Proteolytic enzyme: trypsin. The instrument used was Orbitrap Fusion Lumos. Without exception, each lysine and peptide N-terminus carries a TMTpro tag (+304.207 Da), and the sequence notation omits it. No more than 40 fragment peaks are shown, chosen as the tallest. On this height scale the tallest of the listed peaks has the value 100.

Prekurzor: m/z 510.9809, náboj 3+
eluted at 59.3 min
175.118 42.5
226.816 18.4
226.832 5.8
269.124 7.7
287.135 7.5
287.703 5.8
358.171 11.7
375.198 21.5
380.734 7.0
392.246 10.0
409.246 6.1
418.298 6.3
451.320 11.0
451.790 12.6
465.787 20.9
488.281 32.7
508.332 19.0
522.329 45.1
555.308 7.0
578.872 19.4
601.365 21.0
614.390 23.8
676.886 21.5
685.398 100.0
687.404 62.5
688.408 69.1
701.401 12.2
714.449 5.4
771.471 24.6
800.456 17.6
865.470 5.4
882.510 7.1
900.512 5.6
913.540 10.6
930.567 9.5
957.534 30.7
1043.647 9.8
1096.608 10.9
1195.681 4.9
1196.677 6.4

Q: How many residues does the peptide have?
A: Residues: 11.

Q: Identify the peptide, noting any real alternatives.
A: LRGEGLIIAER (prob. 0.99)

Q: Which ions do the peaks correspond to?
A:
mz,ion
175.118,y1
287.135,y2-NH3
287.703,b2 2+
358.171,y3-NH3
375.198,y3
380.734,b4 2+
409.246,b5 2+
418.298,b1
465.787,b6 2+
488.281,y4
522.329,b7 2+
578.872,b8 2+
601.365,y5
614.390,b9 2+
714.449,y6
771.471,y7
800.456,b5-NH3
882.510,y8-H2O
900.512,y8
913.540,b6-NH3
930.567,b6
957.534,y9
1043.647,b7
1096.608,y10-NH3

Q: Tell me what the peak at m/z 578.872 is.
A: At m/z 578.872 the ion is b8 2+, which denotes the first 8 residues (LRGEGLII), charge 2+.

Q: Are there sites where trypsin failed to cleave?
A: Yes, 1; the enzyme did not cut after R2.

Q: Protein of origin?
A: ABC-type transporter involved in lipoprotein release (lolE, Q6MIL7), residues 226 to 236.

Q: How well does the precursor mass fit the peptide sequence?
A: The expected m/z is 510.9811, making the error -0.4 ppm.